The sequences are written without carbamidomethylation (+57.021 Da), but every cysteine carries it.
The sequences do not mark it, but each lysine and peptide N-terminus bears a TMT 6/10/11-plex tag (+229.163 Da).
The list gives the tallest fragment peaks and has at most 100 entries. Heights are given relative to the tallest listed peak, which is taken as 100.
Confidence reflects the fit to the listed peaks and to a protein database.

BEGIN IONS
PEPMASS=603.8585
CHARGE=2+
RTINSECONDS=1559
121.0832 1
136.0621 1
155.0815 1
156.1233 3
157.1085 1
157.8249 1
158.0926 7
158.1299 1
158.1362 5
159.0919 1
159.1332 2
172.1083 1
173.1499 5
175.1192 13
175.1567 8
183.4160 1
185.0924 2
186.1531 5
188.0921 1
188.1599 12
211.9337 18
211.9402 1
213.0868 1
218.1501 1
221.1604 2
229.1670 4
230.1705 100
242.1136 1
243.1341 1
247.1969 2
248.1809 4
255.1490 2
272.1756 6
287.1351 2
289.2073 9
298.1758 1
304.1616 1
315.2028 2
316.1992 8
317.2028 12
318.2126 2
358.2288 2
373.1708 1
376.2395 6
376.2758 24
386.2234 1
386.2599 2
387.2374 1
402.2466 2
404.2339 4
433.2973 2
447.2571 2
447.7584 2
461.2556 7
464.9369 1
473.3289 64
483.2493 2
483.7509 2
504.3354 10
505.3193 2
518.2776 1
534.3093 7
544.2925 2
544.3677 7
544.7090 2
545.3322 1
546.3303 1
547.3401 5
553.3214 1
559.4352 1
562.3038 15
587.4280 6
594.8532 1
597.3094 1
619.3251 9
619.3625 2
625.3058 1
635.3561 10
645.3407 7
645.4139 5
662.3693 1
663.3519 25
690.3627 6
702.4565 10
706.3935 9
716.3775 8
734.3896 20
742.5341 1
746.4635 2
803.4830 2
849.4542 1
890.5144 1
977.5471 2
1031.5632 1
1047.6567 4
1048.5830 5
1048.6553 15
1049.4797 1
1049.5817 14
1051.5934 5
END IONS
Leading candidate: SSGTTAPK
Reliability: almost certain, 99%
Modifications: only the fixed ones
Formula: C46[13C]8H93N11[15N]2O17
Calculated monoisotopic mass: 1205.7021 Da
Error: +0.2 ppm
Bonds covered: 7 of 7
Species: Mus musculus
Order not fixed by the main ion series: none
Fragment matches: 230.17 (intact tag) | 289.21 (a1) | 317.20 (b1) | 376.24 (a2) | 376.28 (y1) | 386.22 (b2-H2O) | 402.25 (y6²⁺) | 404.23 (b2) | 461.26 (b3) | 473.33 (y2) | 534.31 (a4) | 544.29 (b4-H2O) | 544.37 (y3) | 562.30 (b4) | 594.85 (prec-H2O²⁺) | 635.36 (a5) | 645.34 (b5-H2O) | 645.41 (y4) | 663.35 (b5) | 706.39 (a6) | 716.38 (b6-H2O) | 734.39 (b6) | 746.46 (y5) | 803.48 (y6) | 890.51 (y7)

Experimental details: Organism(s): Mus musculus. The sample: material: liver. Proteins were digested with trypsin. Tandem mass spectra were obtained on Q Exactive HF.